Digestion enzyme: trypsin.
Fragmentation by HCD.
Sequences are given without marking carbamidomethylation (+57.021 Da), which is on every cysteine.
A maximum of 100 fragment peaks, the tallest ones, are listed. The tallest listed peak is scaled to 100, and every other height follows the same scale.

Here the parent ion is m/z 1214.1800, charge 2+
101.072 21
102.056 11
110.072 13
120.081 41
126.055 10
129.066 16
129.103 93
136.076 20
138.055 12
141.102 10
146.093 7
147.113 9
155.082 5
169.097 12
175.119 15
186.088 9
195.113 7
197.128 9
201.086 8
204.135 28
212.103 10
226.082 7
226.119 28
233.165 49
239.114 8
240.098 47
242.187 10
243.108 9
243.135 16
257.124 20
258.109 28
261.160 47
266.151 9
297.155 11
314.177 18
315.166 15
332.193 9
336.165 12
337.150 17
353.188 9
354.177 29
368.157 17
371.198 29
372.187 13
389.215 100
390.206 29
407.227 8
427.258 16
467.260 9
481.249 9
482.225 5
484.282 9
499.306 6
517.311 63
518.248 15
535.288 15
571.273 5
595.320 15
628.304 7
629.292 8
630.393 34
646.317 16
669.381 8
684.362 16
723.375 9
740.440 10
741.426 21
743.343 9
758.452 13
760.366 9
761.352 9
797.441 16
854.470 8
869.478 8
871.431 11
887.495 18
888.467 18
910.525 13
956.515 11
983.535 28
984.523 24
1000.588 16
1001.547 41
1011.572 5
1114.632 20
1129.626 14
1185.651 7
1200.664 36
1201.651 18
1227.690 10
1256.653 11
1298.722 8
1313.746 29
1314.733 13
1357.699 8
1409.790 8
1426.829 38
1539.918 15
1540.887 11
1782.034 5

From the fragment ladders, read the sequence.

For precursor m/z 1214.1800 and charge 2+: neutral mass 2426.345 Da.

y ions: C-terminus first, starting mass water plus a proton (19.018):
y1 147.113: +128.095 = K
y2 204.135: +57.022 = G
y3 332.193: +128.058 = Q
y4 389.215: +57.022 = G
y5 517.311: +128.096 = K
y6 630.393: +113.082 = L/I
y7 758.452: +128.059 = Q
y8 887.495: +129.043 = E
y9 1000.588: +113.093 = L/I
y10 1129.626: +129.038 = E
y11 1200.664: +71.038 = A
y12 1313.746: +113.082 = L/I
y13 1426.829: +113.083 = L/I
y14 1539.918: +113.089 = L/I
The gap from the last y ion to the whole peptide (MH+) is 887.43, which corresponds to an open gap

The b ladder begins at 1.007 (a proton) and is read from the N-terminus:
b2 261.160: +260.153 = maybe F + L/I; order not shown
b3 390.206: +129.046 = E
b5 646.317: +256.111 = a mass that would fit Q + Q
b6 760.366: +114.049 = N
b7 888.467: +128.101 = K
b8 1001.547: +113.080 = L/I
b9 1114.632: +113.085 = L/I
b? 1540.887: +426.255 = an open gap

These steps get as far as <gap 260.153>E<gap 256.111>NKLLLAELEQLKGQGK, leaving the gaps open. Mass does not tell L from I, so L stands for either.

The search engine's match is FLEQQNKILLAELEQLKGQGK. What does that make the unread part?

- FL: calculated 260.152, observed 260.153
- QQ: calculated 256.117, observed 256.111
Its calculated mass is 2426.353 Da, and the precursor gives 2426.345.

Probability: 99%
Interpreted peaks:
immonium Q	101.07
immonium E	102.06
immonium F	120.08
y1-18	129.10
y1	147.11
internal GQ	186.09
internal AE	201.09
y2	204.14
a2	233.17
internal EQ-18	240.10
internal KI	242.19
internal QN	243.11
internal LE	243.14
internal QQ	257.12
internal EQ	258.11
b2	261.16
y3-17	315.17
y3	332.19
b3-18	372.19
y4	389.22
b3	390.21
internal LLAE	427.26
y5	517.31
b5-18	628.30
b5-17	629.29
y6	630.39
b5	646.32
y7-17	741.43
b6-17	743.34
y7	758.45
b6	760.37
y8-18	869.48
b7-17	871.43
y8	887.50
b7	888.47
b8-18	983.54
b8-17	984.52
y9	1000.59
b8	1001.55
b17-17^2	1011.57
b9	1114.63
y10	1129.63
y11	1200.66
y12	1313.75
b12-18	1409.79
y13	1426.83
y14	1539.92
b13	1540.89
y16	1782.03